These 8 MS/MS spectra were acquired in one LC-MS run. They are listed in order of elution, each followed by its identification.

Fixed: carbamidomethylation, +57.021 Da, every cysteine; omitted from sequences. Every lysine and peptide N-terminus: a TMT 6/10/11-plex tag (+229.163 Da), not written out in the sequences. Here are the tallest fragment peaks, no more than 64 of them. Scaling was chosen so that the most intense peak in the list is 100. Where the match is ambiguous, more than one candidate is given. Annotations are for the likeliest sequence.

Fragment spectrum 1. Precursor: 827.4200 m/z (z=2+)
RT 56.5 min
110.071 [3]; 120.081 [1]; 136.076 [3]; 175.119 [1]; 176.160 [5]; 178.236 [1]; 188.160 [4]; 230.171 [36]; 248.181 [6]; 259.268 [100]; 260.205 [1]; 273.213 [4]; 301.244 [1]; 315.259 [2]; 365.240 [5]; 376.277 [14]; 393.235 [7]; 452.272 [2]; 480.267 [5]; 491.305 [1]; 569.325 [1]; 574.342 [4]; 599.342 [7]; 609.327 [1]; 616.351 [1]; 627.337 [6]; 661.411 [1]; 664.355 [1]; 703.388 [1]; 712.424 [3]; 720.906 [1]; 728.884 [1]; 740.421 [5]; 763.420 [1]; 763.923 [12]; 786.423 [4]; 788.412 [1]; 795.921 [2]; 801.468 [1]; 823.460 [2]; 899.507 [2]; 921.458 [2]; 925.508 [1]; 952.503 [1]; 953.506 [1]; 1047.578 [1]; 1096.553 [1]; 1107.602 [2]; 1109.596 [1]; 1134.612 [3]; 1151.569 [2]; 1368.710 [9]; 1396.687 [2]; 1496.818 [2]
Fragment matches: tag ion 230.171, y1 376.277, b1 393.235, a3 599.342, b3 627.337, b2 480.267, a1 365.240, b4 740.421, y3-CH4SO 574.342, a4 712.424, imm Y 136.076, b5-CH4SO 823.460, a2 452.272, y2 491.305, imm F 120.081, y4-CH4SO 703.388, b6-CH4SO isotope 953.506, b6-CH4SO 952.503, b3-H2O 609.327
Best hit: YSFLM[+15.9949]EM[+15.9949]DK
Reliability: 0.99
Not ruled out: none

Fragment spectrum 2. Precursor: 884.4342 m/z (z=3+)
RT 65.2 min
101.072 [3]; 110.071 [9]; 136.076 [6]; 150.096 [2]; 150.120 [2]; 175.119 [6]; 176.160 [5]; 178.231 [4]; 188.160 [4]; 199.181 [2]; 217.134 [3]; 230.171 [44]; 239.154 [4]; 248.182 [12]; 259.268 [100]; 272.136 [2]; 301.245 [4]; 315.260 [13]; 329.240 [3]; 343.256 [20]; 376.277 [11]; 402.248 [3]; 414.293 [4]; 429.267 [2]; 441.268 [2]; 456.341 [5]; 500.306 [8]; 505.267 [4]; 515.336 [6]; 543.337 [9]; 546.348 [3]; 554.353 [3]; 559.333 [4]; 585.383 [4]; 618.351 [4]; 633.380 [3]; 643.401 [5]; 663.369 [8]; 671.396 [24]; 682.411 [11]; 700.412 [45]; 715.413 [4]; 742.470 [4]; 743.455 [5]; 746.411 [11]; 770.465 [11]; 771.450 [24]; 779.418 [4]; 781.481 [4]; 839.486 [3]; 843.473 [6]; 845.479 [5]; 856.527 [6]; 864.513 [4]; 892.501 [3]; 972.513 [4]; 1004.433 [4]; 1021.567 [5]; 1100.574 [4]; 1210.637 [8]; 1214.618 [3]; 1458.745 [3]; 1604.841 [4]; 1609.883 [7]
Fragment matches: tag ion 230.171, b4-CH4SO 682.411, b4 746.411, y4 515.336, y7 843.473, y1 175.119, b5 845.479, y8 972.513, y6 715.413, b5-CH4SO 781.481, b2 505.267, y9 1100.574, b3 618.351, y10 1214.618, b3-CH4SO 554.353, y12 1458.745, y3 402.248, imm Q 101.072, y2-NH3 272.136, b2-CH4SO 441.268
Best hit: M[+15.9949]QLQVM[+15.9949]NSPFNQEQAELLNR
Reliability: 0.90
Not ruled out: none
Probably mixed in: LSEYGLQLQEK, 2+, precursor 883.51. Ions: y1 376.277, b3 559.333, y3 633.380, b5 779.418, b6 892.501

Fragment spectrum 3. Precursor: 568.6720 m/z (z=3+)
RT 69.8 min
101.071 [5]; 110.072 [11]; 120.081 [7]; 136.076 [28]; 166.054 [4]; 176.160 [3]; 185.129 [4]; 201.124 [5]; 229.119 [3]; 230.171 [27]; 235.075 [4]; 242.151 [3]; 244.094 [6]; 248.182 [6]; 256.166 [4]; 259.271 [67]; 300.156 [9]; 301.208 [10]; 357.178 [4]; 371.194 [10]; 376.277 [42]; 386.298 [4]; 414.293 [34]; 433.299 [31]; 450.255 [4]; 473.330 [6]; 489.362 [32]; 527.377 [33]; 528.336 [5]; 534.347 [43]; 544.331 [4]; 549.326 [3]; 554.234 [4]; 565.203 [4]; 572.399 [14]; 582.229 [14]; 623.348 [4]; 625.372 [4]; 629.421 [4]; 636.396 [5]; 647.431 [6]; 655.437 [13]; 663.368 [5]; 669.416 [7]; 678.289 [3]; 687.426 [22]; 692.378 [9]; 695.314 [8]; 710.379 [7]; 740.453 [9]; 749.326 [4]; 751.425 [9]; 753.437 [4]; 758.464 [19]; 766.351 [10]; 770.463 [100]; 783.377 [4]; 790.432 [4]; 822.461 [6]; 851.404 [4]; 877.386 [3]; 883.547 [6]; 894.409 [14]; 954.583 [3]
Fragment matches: b5 770.463, y1 376.277, b2 414.293, b3 527.377, y2 489.362, tag ion 230.171, y3-CH4SO 572.399, b4 655.437, b1 301.208, int DIA 300.156, b6 883.547, y3 636.396, imm Q 101.071, a2 386.298, int IQD 357.178, b5-NH3 753.437, b7 954.583
Best hit: ALIQDIANM[+15.9949]LK
Reliability: 0.90
Not ruled out: none

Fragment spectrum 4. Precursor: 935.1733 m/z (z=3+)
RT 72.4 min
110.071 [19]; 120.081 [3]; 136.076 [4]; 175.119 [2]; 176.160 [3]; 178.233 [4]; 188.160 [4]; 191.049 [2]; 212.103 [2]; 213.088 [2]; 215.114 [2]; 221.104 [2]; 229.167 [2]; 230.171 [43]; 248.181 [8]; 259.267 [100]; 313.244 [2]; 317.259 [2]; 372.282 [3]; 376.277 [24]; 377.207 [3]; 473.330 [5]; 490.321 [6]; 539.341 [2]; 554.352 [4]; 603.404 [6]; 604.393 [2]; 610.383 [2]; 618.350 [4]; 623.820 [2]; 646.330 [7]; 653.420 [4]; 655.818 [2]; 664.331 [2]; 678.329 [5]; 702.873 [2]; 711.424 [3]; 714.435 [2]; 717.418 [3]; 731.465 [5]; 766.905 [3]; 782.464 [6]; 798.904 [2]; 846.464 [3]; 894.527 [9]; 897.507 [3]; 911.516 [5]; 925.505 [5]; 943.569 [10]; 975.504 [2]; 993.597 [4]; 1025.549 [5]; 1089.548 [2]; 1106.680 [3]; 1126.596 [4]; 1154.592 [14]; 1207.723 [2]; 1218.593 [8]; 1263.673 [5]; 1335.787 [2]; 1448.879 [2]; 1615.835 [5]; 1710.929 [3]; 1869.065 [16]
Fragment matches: tag ion 230.171, y1 376.277, imm H 110.071, b8-CH4SO 1154.592, y5 894.527, b8 1218.593, y3 603.404, b5-CH4SO 782.464, y2 490.321, b7-CH4SO 1025.549, y4 731.465, b9^2+ 678.329, b4-CH4SO 653.420, b3-CH4SO 554.352, b3 618.350, y6 993.597, imm Y 136.076, b5 846.464, b4 717.418, y7 1106.680, b1 377.207, b6 975.504, y9 1335.787, y4-NH3 714.435, y8 1207.723, b7 1089.548, y10 1448.879, b11^2+ 798.904
Best hit: M[+15.9949]IQVEENEHIQTLVYQLNK
Reliability: 0.99
Not ruled out: none

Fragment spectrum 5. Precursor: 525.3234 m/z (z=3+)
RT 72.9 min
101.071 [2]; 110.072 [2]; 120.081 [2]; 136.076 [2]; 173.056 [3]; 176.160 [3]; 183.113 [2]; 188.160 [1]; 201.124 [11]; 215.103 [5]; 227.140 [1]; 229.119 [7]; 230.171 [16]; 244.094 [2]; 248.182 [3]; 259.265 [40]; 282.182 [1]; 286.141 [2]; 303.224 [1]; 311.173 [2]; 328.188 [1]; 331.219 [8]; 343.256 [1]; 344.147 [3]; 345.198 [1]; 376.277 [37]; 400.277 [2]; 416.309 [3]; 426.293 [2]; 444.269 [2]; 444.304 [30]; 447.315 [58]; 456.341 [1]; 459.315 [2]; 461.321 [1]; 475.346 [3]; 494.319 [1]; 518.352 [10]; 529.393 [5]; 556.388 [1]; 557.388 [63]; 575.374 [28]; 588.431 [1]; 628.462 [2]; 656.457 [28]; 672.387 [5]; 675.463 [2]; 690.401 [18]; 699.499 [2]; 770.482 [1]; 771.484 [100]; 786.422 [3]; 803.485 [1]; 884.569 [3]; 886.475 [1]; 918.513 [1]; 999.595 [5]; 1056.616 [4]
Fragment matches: b5 771.484, b3 557.388, y2 447.315, y1 376.277, b2 444.304, b4 656.457, y4 575.374, y5 690.401, tag ion 230.171, int DL-CO 201.124, y3 518.352, b1 331.219, int DL 229.119, y5-H2O 672.387, a3 529.393, int VD 215.103, b7 999.595, b8 1056.616, int DLD 344.147, int DG 173.056, a2 416.309, b6 884.569, a4 628.462, int DGA 244.094, b2-H2O 426.293, int LDG 286.141, y6 803.485, y7 918.513, a1 303.224, int LVD 328.188
Best hit: TLLVDLDGAAK
Reliability: 0.99
Not ruled out: none

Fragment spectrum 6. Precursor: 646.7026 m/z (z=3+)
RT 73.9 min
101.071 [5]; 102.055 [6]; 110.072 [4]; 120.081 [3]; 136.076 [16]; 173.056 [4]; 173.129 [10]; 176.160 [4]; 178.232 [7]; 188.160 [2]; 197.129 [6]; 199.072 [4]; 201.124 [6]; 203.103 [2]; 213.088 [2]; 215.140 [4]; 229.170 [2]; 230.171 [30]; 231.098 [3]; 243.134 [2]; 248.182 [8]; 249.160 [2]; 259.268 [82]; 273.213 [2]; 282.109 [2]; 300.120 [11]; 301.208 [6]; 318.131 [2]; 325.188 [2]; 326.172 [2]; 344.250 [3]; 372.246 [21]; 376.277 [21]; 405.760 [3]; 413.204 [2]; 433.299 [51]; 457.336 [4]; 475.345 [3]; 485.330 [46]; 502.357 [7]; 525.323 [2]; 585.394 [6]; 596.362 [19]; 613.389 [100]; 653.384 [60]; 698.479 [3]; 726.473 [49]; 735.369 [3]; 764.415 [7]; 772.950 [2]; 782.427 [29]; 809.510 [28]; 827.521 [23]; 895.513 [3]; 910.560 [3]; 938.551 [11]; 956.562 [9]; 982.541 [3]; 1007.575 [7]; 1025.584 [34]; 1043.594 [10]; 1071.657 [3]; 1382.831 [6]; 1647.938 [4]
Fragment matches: b4 613.389, y4 653.384, y2 433.299, b5 726.473, b3 485.330, b8-H2O 1025.584, tag ion 230.171, y5 782.427, b6-H2O 809.510, b6 827.521, b2 372.246, y1 376.277, y3 596.362, imm Y 136.076, int TES-H2O 300.120, b7-H2O 938.551, int SL-CO 173.129, b8 1043.594, b7 956.562, y5-H2O 764.415, imm E 102.055, b1 301.208, a4 585.394, int LT-H2O 197.129, int SL 201.124, imm Q 101.071, int LT 215.140, a3 457.336, y6 895.513, a5 698.479, y7 982.541, int TE 231.098, a2 344.250, int TE-CO 203.103, int LE 243.134, int TE-H2O 213.088, a1 273.213, int TES 318.131
Best hit: AAIQLTESLEGYGK
Reliability: 0.99
Not ruled out: none

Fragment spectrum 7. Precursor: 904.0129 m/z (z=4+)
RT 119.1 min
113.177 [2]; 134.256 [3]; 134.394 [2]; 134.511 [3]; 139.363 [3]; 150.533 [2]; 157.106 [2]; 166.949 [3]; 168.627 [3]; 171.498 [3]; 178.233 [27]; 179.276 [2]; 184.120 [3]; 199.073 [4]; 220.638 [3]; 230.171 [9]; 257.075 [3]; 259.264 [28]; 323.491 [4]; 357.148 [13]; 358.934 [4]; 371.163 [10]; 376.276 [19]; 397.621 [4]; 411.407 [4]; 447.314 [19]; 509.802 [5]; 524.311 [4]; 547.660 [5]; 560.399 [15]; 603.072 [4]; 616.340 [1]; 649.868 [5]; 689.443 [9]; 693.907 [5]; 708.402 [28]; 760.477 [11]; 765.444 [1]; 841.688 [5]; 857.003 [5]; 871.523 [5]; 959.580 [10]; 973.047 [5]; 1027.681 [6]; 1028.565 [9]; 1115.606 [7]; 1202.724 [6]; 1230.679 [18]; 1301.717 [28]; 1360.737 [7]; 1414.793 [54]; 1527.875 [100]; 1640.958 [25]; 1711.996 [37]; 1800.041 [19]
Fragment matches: b10 1527.875, b9 1414.793, b12 1711.996, b8 1301.717, b11 1640.958, y1 376.276, y2 447.314, b7 1230.679, y3 560.399, y5 760.477, y7 959.580, tag ion 230.171, y4 689.443, y6-NH3 871.523, b5^2+ 509.802
Best hit: SKNETPDALLIASGSEVGLAIEAQAELAK
Reliability: 0.90
Not ruled out: none

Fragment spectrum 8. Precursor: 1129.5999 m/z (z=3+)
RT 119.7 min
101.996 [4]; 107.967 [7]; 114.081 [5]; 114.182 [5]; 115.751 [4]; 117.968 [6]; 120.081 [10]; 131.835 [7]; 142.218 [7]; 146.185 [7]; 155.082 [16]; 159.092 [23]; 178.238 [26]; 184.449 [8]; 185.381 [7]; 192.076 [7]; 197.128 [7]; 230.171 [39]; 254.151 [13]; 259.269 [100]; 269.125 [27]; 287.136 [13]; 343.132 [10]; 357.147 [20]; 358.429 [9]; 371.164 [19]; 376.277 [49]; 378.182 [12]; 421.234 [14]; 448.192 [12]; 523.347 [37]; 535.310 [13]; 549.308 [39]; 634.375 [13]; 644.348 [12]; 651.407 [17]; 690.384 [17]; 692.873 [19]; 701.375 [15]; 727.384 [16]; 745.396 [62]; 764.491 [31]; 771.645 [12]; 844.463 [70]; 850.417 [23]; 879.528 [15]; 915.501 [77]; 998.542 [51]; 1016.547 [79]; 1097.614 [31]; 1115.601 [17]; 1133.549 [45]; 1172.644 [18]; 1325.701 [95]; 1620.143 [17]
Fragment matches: y9 1325.701, b8 1016.547, b7 915.501, b6 844.463, b5 745.396, b8-H2O 998.542, y1 376.277, tag ion 230.171, y2 523.347, b9-H2O 1097.614, y4 764.491, int GQT-H2O 269.125, b10 1172.644, y3 651.407, b5-H2O 727.384, int PG 155.082, y3-NH3 634.375, int GQT 287.136, b4 644.348, imm F 120.081
Best hit: VEEGTVATVGQTIITFDAPGYEDLQFK
Reliability: 0.99
Not ruled out: none

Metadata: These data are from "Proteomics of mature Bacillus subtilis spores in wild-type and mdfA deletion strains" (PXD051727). Species: Bacillus subtilis PY79. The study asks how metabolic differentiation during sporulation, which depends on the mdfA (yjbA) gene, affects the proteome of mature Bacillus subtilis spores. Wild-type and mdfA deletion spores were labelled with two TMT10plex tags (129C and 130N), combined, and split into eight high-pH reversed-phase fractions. Conditions of this sample: strain: PY79; material: mature spores; extract: high pH reversed-phase peptide fraction; fraction: 4. Proteins were subjected to digestion with trypsin. Data were collected on Orbitrap Fusion.